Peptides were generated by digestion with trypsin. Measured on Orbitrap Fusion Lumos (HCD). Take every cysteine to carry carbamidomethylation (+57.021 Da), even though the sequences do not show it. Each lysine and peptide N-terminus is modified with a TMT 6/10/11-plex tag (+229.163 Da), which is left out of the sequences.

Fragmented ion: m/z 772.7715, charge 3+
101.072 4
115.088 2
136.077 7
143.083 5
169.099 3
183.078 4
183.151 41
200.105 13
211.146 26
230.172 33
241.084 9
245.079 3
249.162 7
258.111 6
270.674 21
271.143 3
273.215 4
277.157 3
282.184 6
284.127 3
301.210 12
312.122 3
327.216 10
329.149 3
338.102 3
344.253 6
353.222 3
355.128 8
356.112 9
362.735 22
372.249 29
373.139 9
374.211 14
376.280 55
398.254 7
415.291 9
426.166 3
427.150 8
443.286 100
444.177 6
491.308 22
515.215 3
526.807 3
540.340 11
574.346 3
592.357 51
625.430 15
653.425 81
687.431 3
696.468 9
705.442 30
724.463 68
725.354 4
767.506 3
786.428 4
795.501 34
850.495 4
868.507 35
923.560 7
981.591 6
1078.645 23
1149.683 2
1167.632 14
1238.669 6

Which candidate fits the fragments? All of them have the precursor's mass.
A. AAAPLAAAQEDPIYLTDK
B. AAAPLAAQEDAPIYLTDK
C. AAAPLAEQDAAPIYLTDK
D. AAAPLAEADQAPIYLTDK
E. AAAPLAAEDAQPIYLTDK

B, AAAPLAAQEDAPIYLTDK. Tally of matched b and y ions: 16 for A, 19 for B, 17 for C, 17 for D and 16 for E.

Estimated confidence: 99%
Explained peaks: 443.286 b3+ | 653.425 b5+ | 724.463 b6+ | 376.280 y1+ | 592.357 y3+ | 183.151 internal PL-CO | 868.507 y5+ | 795.501 b7+ | 230.172 cleaved tag | 705.442 y4+ | 372.249 b2+ | 211.146 internal PL | 1078.645 y7+ | 491.308 y2+ | 625.430 a5+ | 1167.632 b10+ | 374.211 internal PIY | 200.105 internal AQ | 301.210 b1+ | 540.340 b4+ | 373.139 internal QED | 415.291 a3+ | 696.468 a6+ | 355.128 internal QED-H2O | 136.077 imm Y | 249.162 internal IY-CO | 923.560 b8+ | 282.184 internal APL | 1238.669 b11+ | 444.177 internal AQED | 344.253 a2+ | 258.111 internal QE | 981.591 y6+ | 143.083 internal AA | 273.215 a1+ | 101.072 imm Q | 850.495 y5-H2O+ | 277.157 internal IY | 271.143 internal AAQ | 329.149 internal AQE | 767.506 a7+ | 687.431 y4-H2O+ | 353.222 y4++ | 284.127 internal DAP | 245.079 internal ED | 574.346 y3-H2O+ | 169.099 internal AP | 1149.683 y8+ | 115.088 internal AA-CO